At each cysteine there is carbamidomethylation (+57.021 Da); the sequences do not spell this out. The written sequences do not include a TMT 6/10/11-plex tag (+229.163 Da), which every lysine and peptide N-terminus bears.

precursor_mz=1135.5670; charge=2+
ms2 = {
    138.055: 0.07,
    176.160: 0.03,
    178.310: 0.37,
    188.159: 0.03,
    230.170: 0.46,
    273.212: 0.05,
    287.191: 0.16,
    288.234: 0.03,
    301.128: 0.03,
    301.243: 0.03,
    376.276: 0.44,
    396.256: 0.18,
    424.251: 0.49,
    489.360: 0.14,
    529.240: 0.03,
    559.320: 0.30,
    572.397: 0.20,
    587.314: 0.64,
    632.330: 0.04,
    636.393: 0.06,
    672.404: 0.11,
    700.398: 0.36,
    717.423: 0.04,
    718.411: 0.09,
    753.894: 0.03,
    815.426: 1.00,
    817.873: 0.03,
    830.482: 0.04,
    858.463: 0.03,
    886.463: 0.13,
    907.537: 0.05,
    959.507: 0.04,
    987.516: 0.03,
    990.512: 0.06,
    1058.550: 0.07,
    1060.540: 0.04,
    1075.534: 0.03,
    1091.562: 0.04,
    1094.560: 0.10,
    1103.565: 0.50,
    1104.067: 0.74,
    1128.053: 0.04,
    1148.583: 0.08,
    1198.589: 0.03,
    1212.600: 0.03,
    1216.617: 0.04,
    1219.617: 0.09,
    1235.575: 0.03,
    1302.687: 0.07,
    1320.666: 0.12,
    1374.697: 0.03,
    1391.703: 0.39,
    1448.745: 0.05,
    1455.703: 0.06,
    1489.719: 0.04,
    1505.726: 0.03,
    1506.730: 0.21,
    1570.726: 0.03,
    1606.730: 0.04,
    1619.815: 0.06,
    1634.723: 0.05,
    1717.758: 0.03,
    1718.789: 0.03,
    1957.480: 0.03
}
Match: GHYLN[+0.9840]ATAGTCEEM[+15.9949]IK (low, 50%); else GHYLN[+0.9840]ATAGTCEEM[+15.9949]LK (low, 50%)
Observed mass: 2269.119 Da
Assigned peaks for the leading candidate:
- 376.28: y1
- 489.36: y2
- 636.39: y3
- 1455.70: y11
- 1570.73: y12
- 287.19: b1
- 424.25: b2
- 587.31: b3
- 700.40: b4
- 815.43: b5
- 886.46: b6
- 987.52: b7
- 1058.55: b8
- 1216.62: b10
- 1634.72: b13
- 817.87: b13^2+
- 572.40: y3-CH4SO
- 830.48: y5-CH4SO
- 990.51: y6-CH4SO
- 1091.56: y7-CH4SO
- 1148.58: y8-CH4SO
- 1219.62: y9-CH4SO
- 1320.67: y10-CH4SO
- 1391.70: y11-CH4SO
- 1506.73: y12-CH4SO
- 1619.82: y13-CH4SO
- 396.26: a2
- 559.32: a3
- 672.40: a4
- 858.46: a6
- 1606.73: a13
- 1103.57: p-CH4SO^2+
- 301.13: internal HY
- 529.24: internal HYLN[+0.9840]
- 230.17: intact tag
- 1104.07: p-CH4SO^2+ 13C

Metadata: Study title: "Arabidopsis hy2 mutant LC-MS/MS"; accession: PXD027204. Organism of origin: Arabidopsis thaliana. Sample conditions: strain: Col-4; material: seedlings; genotype: wild type; medium: half-strength Murashige and Skoog, 1% sucrose, agar; fraction: 5. The protease used was trypsin. Data were collected with HCD fragmentation on Orbitrap Fusion Lumos.